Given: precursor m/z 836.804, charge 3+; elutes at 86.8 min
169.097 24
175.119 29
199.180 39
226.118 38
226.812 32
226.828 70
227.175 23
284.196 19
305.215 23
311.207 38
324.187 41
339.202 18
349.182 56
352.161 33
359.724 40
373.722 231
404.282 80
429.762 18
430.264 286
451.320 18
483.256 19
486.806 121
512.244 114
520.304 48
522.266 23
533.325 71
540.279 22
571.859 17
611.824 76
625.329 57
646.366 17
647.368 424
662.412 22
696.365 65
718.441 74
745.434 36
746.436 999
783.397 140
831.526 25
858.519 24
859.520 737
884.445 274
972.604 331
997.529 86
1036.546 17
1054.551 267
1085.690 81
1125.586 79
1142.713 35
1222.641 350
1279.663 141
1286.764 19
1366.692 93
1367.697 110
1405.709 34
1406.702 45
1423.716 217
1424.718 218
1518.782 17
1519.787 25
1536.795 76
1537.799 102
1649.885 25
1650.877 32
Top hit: [TMTpro]-VENVIIIGSGPAGLTSAIYSSR
Confidence: 0.99
Also possible: none close
PTMs: a TMTpro tag on the N-terminus | Chemical formula: C105[13C]7H187N27[15N]2O35 | Source protein: Thioredoxin reductase (trxB, Q6MQT7) | Residues the ladder does not order: none
What each peak is: 169.10 is int. PA, 175.12 is y1, 199.18 is int. II-CO, 226.12 is int. GPA, 227.18 is int. II, 284.20 is int. IIG, 305.22 is cleaved tag, 339.20 is int. PAGL, 349.18 is y3, 404.28 is b1, 512.24 is y4, 533.33 is b2, 611.82 is y12^2, 625.33 is y5, 647.37 is b3, 696.37 is y6, 718.44 is a4, 746.44 is b4, 783.40 is y7, 831.53 is a5, 859.52 is b5, 884.45 is y8, 972.60 is b6, 997.53 is y9, 1036.55 is y10-H2O, 1054.55 is y10, 1085.69 is b7, 1125.59 is y11, 1142.71 is b8, 1222.64 is y12, 1279.66 is y13, 1286.76 is b10, 1366.69 is y14, 1367.70 is y14 iso1, 1405.71 is y15-H2O, 1406.70 is y15-NH3, 1423.72 is y15, 1424.72 is y15 iso1, 1518.78 is y16-H2O, 1519.79 is y16-H2O iso1, 1536.80 is y16, 1537.80 is y16 iso1, 1649.89 is y17, 1650.88 is y17 iso1

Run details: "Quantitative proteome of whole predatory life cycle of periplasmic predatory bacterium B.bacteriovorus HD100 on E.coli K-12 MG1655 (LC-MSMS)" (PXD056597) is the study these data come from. This one is from Bdellovibrio bacteriovorus HD100. Sample conditions: strain: HD100 and K-12 MG1655; material: cell pellet; genotype: wild type; medium: Ca/HEPES buffer. The proteins had been digested by trypsin. Data acquired on Orbitrap Fusion Lumos.